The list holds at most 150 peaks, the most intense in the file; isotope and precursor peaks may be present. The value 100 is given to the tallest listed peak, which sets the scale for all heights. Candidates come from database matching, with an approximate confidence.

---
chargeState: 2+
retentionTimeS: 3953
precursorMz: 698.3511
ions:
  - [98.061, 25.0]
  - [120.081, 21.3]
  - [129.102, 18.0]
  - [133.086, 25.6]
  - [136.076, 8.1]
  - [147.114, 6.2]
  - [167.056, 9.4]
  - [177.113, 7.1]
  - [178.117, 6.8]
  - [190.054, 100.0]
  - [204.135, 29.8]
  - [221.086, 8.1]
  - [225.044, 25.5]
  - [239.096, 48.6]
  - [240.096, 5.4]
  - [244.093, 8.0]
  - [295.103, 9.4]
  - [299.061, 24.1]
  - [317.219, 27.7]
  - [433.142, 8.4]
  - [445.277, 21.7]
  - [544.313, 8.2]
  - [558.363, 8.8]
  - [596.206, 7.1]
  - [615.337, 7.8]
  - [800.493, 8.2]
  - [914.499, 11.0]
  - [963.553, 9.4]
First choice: (+42.01)-M(+15.99)DQYEILGALGK (prob. 99%)
Modified residues: acetylation on the N-terminus and oxidation on M1
Elemental formula: C61H98N14O21S
Precursor mass error: +8.9 ppm
Bonds covered: 8 of 11
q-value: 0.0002
From protein: Probable serine/threonine-protein kinase nek2 (nek2, Q55BN8)
Taxon: Dictyostelium discoideum
Observed mass: 1394.688 Da
Order not shown by the fragments: D2-Q3, E5-I6, G8-A9
Peak identities:
190.05  b1+
204.14  y2+
317.22  y3+
445.28  y5+
129.10  y1-H2O+
963.55  y9+
558.36  y6+
433.14  b3+
800.49  y8+
136.08  Y immonium
244.09  int(DQ)
596.21  b4+
147.11  y1+

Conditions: The sample under study is from Dictyostelium discoideum. The digesting enzyme was trypsin. Instrument and fragmentation method: Q Exactive, HCD.